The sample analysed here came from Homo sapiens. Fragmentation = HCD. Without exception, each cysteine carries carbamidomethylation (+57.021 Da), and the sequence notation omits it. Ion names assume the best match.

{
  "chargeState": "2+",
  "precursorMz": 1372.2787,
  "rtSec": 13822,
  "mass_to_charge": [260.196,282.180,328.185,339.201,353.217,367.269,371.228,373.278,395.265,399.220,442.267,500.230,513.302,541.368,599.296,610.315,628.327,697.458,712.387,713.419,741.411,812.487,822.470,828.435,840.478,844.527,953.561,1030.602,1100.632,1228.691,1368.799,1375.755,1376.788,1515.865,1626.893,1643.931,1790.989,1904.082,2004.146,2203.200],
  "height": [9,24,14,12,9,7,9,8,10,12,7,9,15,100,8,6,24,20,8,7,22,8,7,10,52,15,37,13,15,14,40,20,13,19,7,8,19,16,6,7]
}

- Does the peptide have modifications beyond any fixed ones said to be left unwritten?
  None.

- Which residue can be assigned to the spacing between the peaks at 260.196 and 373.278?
  The difference is 113.082, which corresponds to leucine or isoleucine (L/I), residue mass 113.084.

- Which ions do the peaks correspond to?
  y2 260.196; int(PAI) 282.180; int(DLV) 328.185; int(PLQ) 339.201; b3-H2O 353.217; b3 371.228; y3 373.278; int(PAIL) 395.265; int(ADLV) 399.220; b4 442.267; b5 513.302; y5 541.368; b6-H2O 610.315; b6 628.327; y7 697.458; a7 713.419; b7 741.411; a8 812.487; y14^2 822.470; b8 840.478; y8 844.527; b9 953.561; y9 1030.602; b10 1100.632; b11 1228.691; y12 1368.799; b12 1375.755; y13 1515.865; y14-NH3 1626.893; y14 1643.931; y15 1790.989; y16 1904.082; b19 2203.200

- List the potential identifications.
  KLEAADLVIFQFPLQWFGVPAILK
Estimated confidence: near certain

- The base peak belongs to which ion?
  Ion: y5. m/z: 541.368. Corresponds to the last 5 residues (PAILK), charge 1+.

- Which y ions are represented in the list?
  y2, y3, y5, y7, y8, y9, y12, y13, y14, y15 and y16.

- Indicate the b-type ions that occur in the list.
  b3, b4, b5, b6, b7, b8, b9, b10, b11, b12 and b19.